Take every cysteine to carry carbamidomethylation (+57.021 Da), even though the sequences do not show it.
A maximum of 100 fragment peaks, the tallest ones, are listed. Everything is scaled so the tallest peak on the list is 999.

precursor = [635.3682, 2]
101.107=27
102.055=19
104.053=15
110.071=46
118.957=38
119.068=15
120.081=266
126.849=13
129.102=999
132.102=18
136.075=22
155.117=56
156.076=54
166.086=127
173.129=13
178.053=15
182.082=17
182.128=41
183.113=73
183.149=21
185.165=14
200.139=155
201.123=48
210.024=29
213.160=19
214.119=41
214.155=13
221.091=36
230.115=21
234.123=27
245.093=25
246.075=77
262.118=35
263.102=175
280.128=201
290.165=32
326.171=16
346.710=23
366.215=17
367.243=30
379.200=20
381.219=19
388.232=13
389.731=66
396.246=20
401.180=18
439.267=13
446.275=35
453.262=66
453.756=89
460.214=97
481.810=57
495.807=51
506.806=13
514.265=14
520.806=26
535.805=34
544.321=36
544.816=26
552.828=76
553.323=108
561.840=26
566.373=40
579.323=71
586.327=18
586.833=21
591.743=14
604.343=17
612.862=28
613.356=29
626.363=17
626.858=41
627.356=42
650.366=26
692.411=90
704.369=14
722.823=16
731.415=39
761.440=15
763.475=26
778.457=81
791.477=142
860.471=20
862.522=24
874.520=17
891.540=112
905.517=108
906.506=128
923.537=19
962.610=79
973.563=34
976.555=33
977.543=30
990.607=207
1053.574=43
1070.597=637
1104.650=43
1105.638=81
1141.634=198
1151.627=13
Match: KAPIRPDIVNF 0.99
Chemical formula: C59H96N16O15; Theoretical neutral mass: 1268.7241 Da; Mass error: -1.8 ppm; Share of listed intensity explained: 51%; Backbone bonds with an ion: 7 of 10; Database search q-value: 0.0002; Species: Homo sapiens; Observed mass: 1268.722 Da
Peak labels:
101.11,a1
120.08,F immonium
166.09,y1
182.13,b2-H2O
183.11,b2-NH3
185.17,IV-CO internal
200.14,b2
213.16,IV internal
214.12,VN internal
262.12,y2-H2O
263.10,y2-NH3
280.13,y2
326.17,PDI internal
367.24,PIR internal
379.20,y3
381.22,b7-NH3²⁺
389.73,b7²⁺
446.28,b8²⁺
495.81,b9²⁺
535.81,y9²⁺
544.32,b10-NH3²⁺
552.83,b10²⁺
566.37,b5
579.32,PIRPD internal
626.36,prec-H2O²⁺
626.86,prec-NH3²⁺
627.36,prec-NH3²⁺ M+1
692.41,PIRPDI internal
778.46,b7
874.52,b8-NH3
891.54,b8
962.61,a9
990.61,b9
1053.57,y9-NH3
1070.60,y9
1104.65,b10
1141.63,y10

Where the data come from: The material is from Homo sapiens. Sample conditions: material: prefrontal cortex, sarkosyl-insoluble filament extract; clinical group: FTLD-TDP type C; extract: sarkosyl-insoluble, chymotrypsin digest; fraction: 4. Digested with chymotrypsin. MS2 spectra: HCD, acquired on Q Exactive Plus.